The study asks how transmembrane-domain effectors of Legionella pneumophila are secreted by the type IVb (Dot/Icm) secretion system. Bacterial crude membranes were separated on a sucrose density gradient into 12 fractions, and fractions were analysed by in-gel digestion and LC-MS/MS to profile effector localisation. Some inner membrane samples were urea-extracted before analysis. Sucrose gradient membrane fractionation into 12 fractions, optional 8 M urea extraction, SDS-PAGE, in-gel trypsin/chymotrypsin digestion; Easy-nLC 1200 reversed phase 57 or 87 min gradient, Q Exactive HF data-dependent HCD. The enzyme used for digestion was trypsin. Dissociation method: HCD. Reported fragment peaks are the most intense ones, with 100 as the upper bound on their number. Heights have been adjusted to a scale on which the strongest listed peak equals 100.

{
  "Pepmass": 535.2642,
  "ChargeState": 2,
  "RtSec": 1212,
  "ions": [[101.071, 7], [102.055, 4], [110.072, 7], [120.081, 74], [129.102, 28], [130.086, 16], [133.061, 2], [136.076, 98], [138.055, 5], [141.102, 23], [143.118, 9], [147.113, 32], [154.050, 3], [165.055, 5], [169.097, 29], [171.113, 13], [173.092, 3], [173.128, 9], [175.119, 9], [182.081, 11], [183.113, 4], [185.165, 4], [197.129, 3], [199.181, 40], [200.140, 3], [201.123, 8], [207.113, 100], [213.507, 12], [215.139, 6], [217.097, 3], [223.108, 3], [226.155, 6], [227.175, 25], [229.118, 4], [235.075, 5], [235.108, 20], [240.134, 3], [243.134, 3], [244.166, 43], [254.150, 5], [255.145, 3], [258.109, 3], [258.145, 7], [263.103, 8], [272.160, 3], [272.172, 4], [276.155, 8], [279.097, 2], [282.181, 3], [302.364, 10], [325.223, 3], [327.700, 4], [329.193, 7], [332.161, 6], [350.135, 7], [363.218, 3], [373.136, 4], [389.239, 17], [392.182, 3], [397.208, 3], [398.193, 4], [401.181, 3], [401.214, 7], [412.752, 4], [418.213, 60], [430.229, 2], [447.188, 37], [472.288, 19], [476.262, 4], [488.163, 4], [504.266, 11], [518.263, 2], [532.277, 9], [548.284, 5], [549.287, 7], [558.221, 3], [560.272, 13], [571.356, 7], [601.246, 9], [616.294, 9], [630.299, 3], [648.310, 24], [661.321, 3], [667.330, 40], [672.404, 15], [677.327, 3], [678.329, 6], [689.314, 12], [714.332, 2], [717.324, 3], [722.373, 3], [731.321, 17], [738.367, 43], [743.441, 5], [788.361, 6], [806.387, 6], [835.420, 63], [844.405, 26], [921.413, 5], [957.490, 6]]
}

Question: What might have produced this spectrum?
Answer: AYPAYDIEK 99%

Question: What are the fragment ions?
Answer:
m/z 207.11: a2
m/z 136.08: imm Y
m/z 835.42: y7
m/z 418.21: y7 2+
m/z 738.37: y6
m/z 667.33: y5
m/z 447.19: internal PAYD
m/z 147.11: y1
m/z 169.10: internal PA
m/z 129.10: y1-H2O
m/z 141.10: internal PA-CO
m/z 235.11: b2
m/z 389.24: y3
m/z 130.09: y1-NH3
m/z 560.27: internal PAYDI
m/z 689.31: internal PAYDIE
m/z 504.27: y4
m/z 276.16: y2
m/z 201.12: internal DI-CO
m/z 258.15: y2-H2O
m/z 350.14: internal AYD
m/z 332.16: b3
m/z 215.14: internal IE-CO
m/z 102.06: imm E
m/z 229.12: internal DI
m/z 217.10: b2-H2O
m/z 392.18: internal YDI
m/z 243.13: internal IE
m/z 279.10: internal YD

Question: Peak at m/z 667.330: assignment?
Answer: The peak at m/z 667.330 is y5: the last 5 residues (YDIEK), charge 1+.

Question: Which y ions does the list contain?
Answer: y1, y2, y3, y4, y5, y6 and y7.

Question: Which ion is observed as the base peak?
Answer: The signal at m/z 207.113 corresponds to a2, namely the first 2 residues (AY), charge 1+, minus CO.